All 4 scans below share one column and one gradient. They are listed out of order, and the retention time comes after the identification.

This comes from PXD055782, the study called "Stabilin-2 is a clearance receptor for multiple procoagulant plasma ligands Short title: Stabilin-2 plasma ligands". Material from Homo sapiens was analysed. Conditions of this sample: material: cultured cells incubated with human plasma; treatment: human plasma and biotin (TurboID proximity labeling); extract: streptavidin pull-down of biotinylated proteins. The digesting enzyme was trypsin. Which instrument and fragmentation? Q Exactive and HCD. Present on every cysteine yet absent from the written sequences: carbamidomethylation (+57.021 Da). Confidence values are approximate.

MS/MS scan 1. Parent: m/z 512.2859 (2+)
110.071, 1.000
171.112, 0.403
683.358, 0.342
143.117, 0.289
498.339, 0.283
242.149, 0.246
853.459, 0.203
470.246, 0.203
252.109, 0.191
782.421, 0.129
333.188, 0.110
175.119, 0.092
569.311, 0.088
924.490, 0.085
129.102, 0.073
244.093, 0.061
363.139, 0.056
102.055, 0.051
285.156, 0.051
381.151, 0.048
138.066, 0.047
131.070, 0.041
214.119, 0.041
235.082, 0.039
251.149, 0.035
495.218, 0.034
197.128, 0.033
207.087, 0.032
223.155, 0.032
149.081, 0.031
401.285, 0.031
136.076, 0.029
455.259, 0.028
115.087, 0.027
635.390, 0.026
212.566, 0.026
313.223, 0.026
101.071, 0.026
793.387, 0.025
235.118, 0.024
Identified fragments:
y1: 175.119
y3: 333.188
y4: 470.246
y5: 569.311
y5²⁺: 285.156
y6: 683.358
y7: 782.421
y8: 853.459
y9: 924.490
b2: 171.112
b3: 242.149
b5: 455.259
a2: 143.117
internal VN: 214.119
Imm-H: 110.071
Putative peptide: VAAVNVHGTR (confidence 99%)
RT (min): 29.0

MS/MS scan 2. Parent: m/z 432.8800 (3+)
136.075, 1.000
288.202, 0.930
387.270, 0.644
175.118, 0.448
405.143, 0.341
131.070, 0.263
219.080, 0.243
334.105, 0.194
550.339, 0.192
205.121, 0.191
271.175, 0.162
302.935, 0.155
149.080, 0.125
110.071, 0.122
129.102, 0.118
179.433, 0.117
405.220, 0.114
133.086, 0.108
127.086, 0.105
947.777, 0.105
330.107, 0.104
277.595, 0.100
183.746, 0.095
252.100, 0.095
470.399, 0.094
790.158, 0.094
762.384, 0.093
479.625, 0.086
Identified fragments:
y1: 175.118
y2: 288.202
y3: 387.270
y4: 550.339
b2: 219.080
b3: 334.105
b4: 405.143
y2-NH3: 271.175
Imm-Y: 136.075
Putative peptide: M[Oxidation]ADALDNYVIR (confidence 99%)
RT (min): 46.9

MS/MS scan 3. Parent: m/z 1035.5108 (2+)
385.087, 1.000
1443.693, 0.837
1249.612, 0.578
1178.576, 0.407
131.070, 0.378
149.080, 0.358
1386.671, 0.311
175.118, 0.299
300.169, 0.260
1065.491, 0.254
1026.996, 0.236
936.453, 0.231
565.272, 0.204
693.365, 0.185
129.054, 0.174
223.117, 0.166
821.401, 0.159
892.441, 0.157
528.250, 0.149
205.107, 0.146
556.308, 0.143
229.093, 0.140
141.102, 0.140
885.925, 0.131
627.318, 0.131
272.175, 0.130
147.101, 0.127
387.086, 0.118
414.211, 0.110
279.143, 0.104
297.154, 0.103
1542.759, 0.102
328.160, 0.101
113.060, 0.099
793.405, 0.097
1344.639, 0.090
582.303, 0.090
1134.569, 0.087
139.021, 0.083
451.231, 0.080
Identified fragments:
y1: 175.118
y3: 451.231
y4: 565.272
y5: 693.365
y7: 936.453
y8: 1065.491
y9: 1178.576
y10: 1249.612
y11: 1386.671
y12: 1443.693
y13: 1542.759
y15²⁺: 885.925
b2: 300.169
b3: 414.211
b4: 528.250
b5: 627.318
b7: 821.401
b8: 892.441
b10: 1134.569
a2: 272.175
a7: 793.405
parent-NH3²⁺: 1026.996
internal NN: 229.093
internal NNV: 328.160
Putative peptide: LWNNVGHALENEKNFER (confidence 99%)
RT (min): 45.7

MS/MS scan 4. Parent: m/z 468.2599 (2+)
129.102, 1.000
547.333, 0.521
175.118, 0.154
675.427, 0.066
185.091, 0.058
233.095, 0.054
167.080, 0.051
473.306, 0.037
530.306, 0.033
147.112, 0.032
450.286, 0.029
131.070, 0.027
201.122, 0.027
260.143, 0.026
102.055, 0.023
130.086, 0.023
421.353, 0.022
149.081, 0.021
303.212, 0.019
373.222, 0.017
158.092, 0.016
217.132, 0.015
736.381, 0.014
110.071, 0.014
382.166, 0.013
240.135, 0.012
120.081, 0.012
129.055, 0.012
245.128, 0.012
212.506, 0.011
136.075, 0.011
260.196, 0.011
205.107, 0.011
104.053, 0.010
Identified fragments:
y1: 175.118
y2: 303.212
y3: 450.286
y4: 547.333
y5: 675.427
y1-NH3: 158.092
y4-NH3: 530.306
a1: 102.055
a2: 233.095
internal KPF: 373.222
Imm-M: 104.053
Imm-F: 120.081
Putative peptide: EMKPFKR (confidence 98%)
RT (min): 28.7